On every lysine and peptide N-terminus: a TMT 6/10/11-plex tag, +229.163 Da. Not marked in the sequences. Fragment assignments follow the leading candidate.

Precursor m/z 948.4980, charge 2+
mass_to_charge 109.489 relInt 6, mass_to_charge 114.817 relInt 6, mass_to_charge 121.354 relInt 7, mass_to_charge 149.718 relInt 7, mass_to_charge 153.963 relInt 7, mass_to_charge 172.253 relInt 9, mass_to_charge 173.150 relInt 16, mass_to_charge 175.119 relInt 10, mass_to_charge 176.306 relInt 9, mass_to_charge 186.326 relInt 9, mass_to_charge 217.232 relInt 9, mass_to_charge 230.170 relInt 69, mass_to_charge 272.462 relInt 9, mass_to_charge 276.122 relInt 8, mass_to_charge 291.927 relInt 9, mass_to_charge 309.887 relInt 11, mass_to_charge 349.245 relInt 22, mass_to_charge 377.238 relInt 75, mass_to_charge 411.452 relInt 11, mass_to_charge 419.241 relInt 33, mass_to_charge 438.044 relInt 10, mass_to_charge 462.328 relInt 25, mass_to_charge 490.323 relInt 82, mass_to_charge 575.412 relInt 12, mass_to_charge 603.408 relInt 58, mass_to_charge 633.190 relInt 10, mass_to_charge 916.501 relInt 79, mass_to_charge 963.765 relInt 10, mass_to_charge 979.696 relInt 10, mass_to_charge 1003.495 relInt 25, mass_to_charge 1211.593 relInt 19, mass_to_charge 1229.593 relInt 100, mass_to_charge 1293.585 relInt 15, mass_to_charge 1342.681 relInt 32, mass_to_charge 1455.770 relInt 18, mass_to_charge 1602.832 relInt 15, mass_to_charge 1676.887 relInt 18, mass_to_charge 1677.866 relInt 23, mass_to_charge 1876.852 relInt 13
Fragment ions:
mz,ion
175.119,y1 +R
419.241,y3 +PF
1293.585,y12
377.238,b1 +F
490.323,b2 +I
603.408,b3 +L
1003.495,y10-CH4SO
1229.593,y12-CH4SO
1342.681,y13-CH4SO
349.245,a1
462.328,a2
575.412,a3
916.501,precursor-CH4SO++
230.170,cleaved tag
Interpretation: FILPEGASQGM[+15.9949]TPFR 90%
Modified residues: oxidation on M11; Chemical formula: C83[13C]4H135N20[15N]O24S; Theoretical neutral mass: 1894.9814 Da; Precursor error: +0.0 ppm; Intensity explained: 70%; Protein's organism: Canis lupus; Order taken from the database: P4-T12, P13-F14

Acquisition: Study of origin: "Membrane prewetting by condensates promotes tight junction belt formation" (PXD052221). Sample source (organism): Canis lupus familiaris. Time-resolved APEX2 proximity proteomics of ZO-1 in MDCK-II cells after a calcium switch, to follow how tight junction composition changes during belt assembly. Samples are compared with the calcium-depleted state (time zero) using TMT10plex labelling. Recorded for this sample: strain: MDCK-II. Enzyme used for proteolysis: trypsin. MS/MS acquired on Orbitrap Fusion Lumos.